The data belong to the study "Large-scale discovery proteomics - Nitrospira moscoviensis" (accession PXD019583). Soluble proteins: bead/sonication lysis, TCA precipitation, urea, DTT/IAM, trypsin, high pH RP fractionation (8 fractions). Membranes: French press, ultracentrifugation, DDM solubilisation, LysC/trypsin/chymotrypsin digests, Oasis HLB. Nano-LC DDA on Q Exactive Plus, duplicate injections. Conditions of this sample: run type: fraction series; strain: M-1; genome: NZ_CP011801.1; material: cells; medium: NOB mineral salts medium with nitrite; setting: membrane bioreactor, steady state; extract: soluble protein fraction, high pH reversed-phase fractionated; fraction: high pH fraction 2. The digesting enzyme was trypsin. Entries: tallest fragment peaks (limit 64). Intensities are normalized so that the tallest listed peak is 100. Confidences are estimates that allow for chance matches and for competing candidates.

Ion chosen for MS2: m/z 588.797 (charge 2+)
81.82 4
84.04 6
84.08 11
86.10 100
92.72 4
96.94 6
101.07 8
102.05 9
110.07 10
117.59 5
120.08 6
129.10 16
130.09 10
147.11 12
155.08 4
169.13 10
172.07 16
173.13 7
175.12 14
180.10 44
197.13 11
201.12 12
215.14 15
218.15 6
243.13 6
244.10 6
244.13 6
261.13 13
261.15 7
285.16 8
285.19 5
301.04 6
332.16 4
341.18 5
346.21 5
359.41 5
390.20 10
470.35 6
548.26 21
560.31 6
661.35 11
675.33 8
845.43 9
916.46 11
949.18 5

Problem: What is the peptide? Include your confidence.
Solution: LM(+15.99)AGLDGIENK (prob. 99%)

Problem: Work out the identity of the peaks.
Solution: 86.10 [L/I immonium], 129.10 [y1-H2O], 261.13 [b2], 147.11 [y1], 916.46 [b9], 84.08 [K-NH3 immonium], 197.13 [b2-CH4SO], 390.20 [y3], 130.09 [y1-NH3], 102.05 [E immonium], 845.43 [y8], 675.33 [y6], 261.15 [y2], 84.04 [E-H2O immonium], 244.13 [y2-NH3], 560.31 [y5], 332.16 [b3]